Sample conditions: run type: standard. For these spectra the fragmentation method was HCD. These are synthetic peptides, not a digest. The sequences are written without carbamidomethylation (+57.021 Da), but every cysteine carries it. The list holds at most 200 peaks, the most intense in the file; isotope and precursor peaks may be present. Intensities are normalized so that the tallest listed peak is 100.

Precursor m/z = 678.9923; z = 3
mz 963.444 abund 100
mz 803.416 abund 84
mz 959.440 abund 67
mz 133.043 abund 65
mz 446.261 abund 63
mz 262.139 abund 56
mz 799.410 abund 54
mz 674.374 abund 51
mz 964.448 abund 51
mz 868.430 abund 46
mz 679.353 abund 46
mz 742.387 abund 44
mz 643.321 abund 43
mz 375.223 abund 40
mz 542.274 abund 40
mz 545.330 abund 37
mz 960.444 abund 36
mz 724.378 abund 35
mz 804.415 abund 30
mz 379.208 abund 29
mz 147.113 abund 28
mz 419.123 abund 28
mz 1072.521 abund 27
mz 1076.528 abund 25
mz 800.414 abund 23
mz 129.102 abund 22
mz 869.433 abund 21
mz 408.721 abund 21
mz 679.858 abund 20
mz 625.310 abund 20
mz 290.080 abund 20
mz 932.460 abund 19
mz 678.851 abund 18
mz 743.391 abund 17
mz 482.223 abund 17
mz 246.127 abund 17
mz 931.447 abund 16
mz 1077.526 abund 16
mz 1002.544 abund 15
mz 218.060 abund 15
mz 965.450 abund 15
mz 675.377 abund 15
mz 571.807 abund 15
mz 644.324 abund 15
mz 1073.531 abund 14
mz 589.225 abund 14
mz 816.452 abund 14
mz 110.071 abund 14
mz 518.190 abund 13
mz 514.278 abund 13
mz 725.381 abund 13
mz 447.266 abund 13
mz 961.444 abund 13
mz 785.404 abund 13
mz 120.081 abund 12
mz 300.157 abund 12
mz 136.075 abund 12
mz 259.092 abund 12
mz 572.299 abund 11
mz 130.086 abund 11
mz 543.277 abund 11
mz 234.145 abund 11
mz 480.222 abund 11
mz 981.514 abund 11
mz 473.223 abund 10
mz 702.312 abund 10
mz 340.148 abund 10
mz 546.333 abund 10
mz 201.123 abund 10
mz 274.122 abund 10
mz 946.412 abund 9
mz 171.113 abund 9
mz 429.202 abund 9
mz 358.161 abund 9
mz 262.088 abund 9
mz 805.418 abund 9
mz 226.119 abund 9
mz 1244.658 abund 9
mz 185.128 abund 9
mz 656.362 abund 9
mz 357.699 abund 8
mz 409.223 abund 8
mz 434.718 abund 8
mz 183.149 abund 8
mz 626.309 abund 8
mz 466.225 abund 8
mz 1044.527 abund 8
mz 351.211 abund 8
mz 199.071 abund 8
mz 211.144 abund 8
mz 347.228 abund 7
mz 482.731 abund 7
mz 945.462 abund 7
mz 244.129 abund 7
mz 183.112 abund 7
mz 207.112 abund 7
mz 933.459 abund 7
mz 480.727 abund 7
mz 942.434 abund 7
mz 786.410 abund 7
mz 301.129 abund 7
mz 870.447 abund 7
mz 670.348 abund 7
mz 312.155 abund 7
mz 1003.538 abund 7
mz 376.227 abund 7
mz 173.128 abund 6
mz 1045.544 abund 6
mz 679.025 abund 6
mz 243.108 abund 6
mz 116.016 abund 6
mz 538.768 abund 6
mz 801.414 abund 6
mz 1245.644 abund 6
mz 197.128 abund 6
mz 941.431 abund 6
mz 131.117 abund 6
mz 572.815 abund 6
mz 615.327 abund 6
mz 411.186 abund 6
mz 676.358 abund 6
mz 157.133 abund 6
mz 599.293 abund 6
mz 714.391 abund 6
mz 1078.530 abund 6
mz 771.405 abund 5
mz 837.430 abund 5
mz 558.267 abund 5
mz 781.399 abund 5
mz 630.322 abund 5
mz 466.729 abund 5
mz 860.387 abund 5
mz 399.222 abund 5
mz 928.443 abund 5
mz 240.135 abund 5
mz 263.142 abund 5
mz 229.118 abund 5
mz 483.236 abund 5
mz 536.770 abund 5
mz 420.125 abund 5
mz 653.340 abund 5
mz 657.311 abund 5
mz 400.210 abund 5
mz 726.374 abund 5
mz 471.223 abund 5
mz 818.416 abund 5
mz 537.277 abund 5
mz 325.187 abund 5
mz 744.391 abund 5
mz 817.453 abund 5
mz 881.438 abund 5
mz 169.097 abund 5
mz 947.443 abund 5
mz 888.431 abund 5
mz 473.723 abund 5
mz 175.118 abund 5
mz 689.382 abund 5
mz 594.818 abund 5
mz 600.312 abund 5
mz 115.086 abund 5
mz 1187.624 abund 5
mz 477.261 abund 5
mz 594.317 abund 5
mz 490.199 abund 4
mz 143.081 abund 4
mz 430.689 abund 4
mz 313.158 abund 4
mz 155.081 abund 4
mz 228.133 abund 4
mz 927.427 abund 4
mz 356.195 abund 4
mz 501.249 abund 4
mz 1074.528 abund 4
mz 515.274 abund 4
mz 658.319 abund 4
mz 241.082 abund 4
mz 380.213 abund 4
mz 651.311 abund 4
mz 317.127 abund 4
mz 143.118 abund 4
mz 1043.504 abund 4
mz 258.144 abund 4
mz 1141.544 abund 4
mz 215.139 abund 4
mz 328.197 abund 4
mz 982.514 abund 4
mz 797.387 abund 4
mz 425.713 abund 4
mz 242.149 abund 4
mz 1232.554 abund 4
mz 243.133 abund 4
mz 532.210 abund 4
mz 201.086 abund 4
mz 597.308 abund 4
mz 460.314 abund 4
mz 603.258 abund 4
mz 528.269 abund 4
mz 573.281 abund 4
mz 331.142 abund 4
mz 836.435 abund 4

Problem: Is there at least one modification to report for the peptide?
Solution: Modifications to report: none.

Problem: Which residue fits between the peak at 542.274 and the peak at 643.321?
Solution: The peaks are 101.047 apart, matching threonine (T) with residue mass 101.048.

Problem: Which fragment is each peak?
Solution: 147.113 -> y1 +K, 262.139 -> y2 +D, 375.223 -> y3 +L, 446.261 -> y4 +A, 545.330 -> y5 +V, 674.374 -> y6 +E, 803.416 -> y7 +E, 963.444 -> y8 +C, 482.223 -> y8(2+), 1076.528 -> y9 +L, 538.768 -> y9(2+), 143.081 -> b2 +AA, 242.149 -> b3 +V, 379.208 -> b4 +H, 542.274 -> b5 +Y, 643.321 -> b6 +T, 742.387 -> b7 +V, 799.410 -> b8 +G, 400.210 -> b8(2+), 959.440 -> b9 +C, 480.222 -> b9(2+), 1072.521 -> b10 +L, 536.770 -> b10(2+), 1232.554 -> b11 +C, 129.102 -> y1-H2O, 130.086 -> y1-NH3, 244.129 -> y2-H2O, 656.362 -> y6-H2O, 785.404 -> y7-H2O, 946.412 -> y8-NH3, 473.223 -> y8-H2O(2+), 625.310 -> b6-H2O, 724.378 -> b7-H2O, 781.399 -> b8-H2O, 941.431 -> b9-H2O, 471.223 -> b9-H2O(2+), 115.086 -> a2, 351.211 -> a4, 514.278 -> a5, 615.327 -> a6, 714.391 -> a7, 931.447 -> a9, 1044.527 -> a10, 143.118 -> internal AV-CO, 157.133 -> internal AL-CO, 171.113 -> internal AV, 173.128 -> internal TV-CO, 183.112 -> internal TV-H2O, 185.128 -> internal AL, 201.123 -> internal TV, 218.060 -> internal GC, 229.118 -> internal EV, 240.135 -> internal TVG-H2O, 241.082 -> internal EE-H2O, 246.127 -> internal CL-CO, 258.144 -> internal TVG, 259.092 -> internal EE, 274.122 -> internal CL, 290.080 -> internal CE, 300.157 -> internal EVA, 301.129 -> internal HY, 317.127 -> internal VGC, 331.142 -> internal GCL, 340.148 -> internal EEV-H2O, 358.161 -> internal EEV, 399.222 -> internal VALD, 419.123 -> internal CEE, 501.249 -> internal VHYT, 518.190 -> internal CEEV, 532.210 -> internal LCEE, 110.071 -> imm. H, 133.043 -> imm. C(cam), 136.075 -> imm. Y, 263.142 -> y2 isotope, 376.227 -> y3 isotope, 380.213 -> b4 isotope, 420.125 -> internal CEE isotope, 447.266 -> y4 isotope, 473.723 -> y8-H2O(2+) isotope, 480.727 -> b9(2+) isotope, 543.277 -> b5 isotope, 546.333 -> y5 isotope, 626.309 -> b6-H2O isotope, 644.324 -> b6 isotope, 675.377 -> y6 isotope, 725.381 -> b7-H2O isotope, 743.391 -> b7 isotope, 744.391 -> b7 2nd isotope, 786.410 -> y7-H2O isotope, 800.414 -> b8 isotope, 801.414 -> b8 2nd isotope, 804.415 -> y7 isotope, 805.418 -> y7 2nd isotope, 942.434 -> b9-H2O isotope, 960.444 -> b9 isotope, 961.444 -> b9 2nd isotope, 964.448 -> y8 isotope, 965.450 -> y8 2nd isotope, 1073.531 -> b10 isotope, 1074.528 -> b10 2nd isotope, 1077.526 -> y9 isotope, 1078.530 -> y9 2nd isotope

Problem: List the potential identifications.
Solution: AAVHYTVGCLCEEVALDK
Confidence in the match: almost certain